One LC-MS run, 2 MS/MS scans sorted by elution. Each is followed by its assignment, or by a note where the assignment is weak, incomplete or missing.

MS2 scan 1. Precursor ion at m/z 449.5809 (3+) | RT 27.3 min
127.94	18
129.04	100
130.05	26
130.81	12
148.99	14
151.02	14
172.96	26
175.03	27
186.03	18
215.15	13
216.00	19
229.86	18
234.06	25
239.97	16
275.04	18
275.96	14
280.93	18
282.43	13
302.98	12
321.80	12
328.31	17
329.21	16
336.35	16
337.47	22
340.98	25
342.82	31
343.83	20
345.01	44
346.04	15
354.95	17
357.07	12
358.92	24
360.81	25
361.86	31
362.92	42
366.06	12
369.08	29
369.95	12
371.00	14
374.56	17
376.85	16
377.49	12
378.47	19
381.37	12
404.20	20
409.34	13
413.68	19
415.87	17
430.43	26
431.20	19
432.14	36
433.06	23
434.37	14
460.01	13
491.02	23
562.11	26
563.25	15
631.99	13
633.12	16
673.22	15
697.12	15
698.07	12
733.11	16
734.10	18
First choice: none found

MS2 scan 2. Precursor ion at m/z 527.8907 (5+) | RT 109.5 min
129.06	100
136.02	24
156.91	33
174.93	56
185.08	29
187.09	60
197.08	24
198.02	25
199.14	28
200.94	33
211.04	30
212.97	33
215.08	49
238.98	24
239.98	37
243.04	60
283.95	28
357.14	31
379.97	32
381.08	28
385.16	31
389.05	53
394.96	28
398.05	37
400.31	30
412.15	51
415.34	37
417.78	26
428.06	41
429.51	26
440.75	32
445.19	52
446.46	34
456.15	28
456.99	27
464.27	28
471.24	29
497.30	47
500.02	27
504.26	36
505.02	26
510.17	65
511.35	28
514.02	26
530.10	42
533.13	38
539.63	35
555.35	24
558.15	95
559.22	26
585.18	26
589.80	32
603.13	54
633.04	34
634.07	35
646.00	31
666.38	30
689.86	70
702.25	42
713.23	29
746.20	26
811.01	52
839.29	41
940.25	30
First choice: none found

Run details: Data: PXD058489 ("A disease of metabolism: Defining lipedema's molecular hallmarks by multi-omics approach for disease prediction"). The sample derives from Homo sapiens. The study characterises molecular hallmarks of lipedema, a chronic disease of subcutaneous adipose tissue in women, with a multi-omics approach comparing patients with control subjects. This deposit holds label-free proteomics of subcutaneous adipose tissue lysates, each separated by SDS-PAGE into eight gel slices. Sample conditions: run type: fraction series; material: subcutaneous adipose tissue; fraction: gel slice 1. enzyme=trypsin. Spectra from Orbitrap Fusion Lumos. The fragment scans are low resolution (about ±0.5 m/z).